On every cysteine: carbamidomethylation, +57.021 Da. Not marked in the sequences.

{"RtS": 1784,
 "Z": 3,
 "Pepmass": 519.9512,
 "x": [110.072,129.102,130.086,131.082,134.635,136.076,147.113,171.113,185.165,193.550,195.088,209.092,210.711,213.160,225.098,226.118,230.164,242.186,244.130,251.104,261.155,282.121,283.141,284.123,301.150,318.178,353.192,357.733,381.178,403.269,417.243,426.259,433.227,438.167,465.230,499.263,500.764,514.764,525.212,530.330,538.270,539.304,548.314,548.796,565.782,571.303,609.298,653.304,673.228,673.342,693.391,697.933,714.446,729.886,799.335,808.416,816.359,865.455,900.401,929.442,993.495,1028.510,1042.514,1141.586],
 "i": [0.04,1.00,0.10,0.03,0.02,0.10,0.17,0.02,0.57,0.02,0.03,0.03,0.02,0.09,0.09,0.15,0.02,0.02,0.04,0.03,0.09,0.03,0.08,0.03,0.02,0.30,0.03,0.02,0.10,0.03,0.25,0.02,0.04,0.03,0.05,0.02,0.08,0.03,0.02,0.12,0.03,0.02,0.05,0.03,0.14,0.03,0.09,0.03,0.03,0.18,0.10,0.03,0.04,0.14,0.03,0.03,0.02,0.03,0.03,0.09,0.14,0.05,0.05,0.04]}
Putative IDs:
1) VLKSHGQDYLVGNK (confidence 99%)
Molecular formula: C69H112N20O21
Intensity explained: 78%
Bonds covered: 12 of 13
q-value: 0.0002
Order not fixed by the main ion series: G6-Q7
Fragment ions: 110.07 Imm-H; 129.10 y1-H2O; 130.09 y1-NH3; 131.08 y2^2+; 136.08 Imm-Y; 147.11 y1; 185.17 a2; 195.09 int HG; 213.16 b2; 225.10 int SH; 242.19 int LK; 244.13 y2-NH3; 261.16 y2; 282.12 int SHG; 301.15 y3-NH3; 318.18 y3; 353.19 int KSH; 417.24 y4; 433.23 b8^2+; 514.76 b9^2+; 530.33 y5; 548.31 b5-NH3; 565.78 y10^2+; 571.30 b10^2+; 609.30 y11^2+; 673.34 y12^2+; 693.39 y6; 729.89 y13^2+; 808.42 y7; 865.46 b8; 993.50 y9; 1028.51 b9; 1141.59 b10

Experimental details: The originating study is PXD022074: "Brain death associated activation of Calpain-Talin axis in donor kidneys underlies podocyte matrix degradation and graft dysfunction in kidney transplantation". This one is from Homo sapiens. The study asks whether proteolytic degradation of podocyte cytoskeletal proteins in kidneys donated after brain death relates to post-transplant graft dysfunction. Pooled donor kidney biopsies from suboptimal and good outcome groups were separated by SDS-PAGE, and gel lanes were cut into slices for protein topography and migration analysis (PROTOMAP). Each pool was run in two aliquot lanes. Proteins were subjected to digestion with trypsin. The experiment used Q Exactive HF as its mass spectrometer.